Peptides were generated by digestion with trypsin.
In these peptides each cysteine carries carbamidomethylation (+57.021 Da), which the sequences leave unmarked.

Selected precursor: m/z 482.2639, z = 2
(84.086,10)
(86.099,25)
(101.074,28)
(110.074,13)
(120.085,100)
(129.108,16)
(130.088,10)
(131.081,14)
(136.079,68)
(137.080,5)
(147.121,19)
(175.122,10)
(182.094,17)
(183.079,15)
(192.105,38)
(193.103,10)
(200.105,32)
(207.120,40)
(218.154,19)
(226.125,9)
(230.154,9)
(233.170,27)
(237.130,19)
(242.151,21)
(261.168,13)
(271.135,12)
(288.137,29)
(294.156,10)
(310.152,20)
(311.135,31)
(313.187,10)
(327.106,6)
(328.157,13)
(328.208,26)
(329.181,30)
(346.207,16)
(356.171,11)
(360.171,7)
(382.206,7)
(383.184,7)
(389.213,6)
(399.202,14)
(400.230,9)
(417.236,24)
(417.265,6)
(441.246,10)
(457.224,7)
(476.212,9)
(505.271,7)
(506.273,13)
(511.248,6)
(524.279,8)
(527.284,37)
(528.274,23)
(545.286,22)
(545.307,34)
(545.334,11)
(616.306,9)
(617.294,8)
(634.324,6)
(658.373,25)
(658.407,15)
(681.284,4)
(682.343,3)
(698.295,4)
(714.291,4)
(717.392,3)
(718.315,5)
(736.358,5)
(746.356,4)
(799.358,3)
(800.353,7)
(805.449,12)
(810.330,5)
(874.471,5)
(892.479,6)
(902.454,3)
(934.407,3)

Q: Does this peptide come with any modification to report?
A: No modification to report.

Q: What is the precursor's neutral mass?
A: Take the m/z, subtract 1.00728, multiply what remains by 2, and you get 962.513 Da.

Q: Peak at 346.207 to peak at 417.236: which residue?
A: Gap: 71.029 | Match: alanine (A) | Residue mass: 71.037

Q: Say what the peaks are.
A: y2 = 218.15, y3 = 346.21, y4 = 417.24, y5 = 545.31, y6 = 658.37, y7 = 805.45, y8 = 892.48, y1-NH3 = 130.09, y3-NH3 = 329.18, y5-NH3 = 528.27, y8-H2O = 874.47, b3-H2O = 288.14, a2 = 131.08

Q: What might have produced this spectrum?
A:
1) ASFIQAQAK 98%

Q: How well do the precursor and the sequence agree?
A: Theoretical m/z 482.2665; mass error -5.5 ppm.

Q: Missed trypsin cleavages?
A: It has none.

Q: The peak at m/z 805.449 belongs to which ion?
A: The peak at m/z 805.449 comes from y7, that is, the last 7 residues (FIQAQAK), charge 1+.